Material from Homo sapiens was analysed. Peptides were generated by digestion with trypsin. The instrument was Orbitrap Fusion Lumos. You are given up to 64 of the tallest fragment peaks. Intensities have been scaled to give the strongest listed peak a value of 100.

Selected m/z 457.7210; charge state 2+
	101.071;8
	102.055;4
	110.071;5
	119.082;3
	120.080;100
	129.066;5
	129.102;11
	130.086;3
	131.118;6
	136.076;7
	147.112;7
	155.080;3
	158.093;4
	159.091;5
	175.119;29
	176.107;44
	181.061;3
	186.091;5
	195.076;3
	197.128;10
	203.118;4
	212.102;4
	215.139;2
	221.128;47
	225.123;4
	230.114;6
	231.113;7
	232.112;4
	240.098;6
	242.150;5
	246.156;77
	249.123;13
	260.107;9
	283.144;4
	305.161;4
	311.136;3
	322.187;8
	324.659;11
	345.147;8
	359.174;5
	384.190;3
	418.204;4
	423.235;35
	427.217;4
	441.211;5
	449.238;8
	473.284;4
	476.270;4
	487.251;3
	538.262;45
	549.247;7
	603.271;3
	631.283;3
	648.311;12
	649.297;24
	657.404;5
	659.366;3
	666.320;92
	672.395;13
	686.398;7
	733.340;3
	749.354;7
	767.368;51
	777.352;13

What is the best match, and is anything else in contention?
FTQDTFR
Estimated confidence: confident, 99%

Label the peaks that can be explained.
immonium Q 101.071 | immonium F 120.080 | y1-NH3 158.093 | y1 175.119 | internal-TQ-H2O 212.102 | a2 221.128 | internal-TQ 230.114 | b2-H2O 231.113 | b2 249.123 | y2-NH3 305.161 | y2 322.187 | y5-H2O²⁺ 324.659 | b3-H2O 359.174 | y6²⁺ 384.190 | y3 423.235 | y4 538.262 | y5-H2O 648.311 | y5-NH3 649.297 | y5 666.320 | y6-H2O 749.354 | y6 767.368

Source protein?
Cadherin-3 (CDH3, P22223), residues 215 to 221.

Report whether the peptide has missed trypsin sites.
Missed cleavages: none.

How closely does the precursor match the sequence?
Referenced to the computed m/z of 457.7220, the error is -2.1 ppm.

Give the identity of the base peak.
It is immonium F at m/z 120.080: the immonium ion of phenylalanine.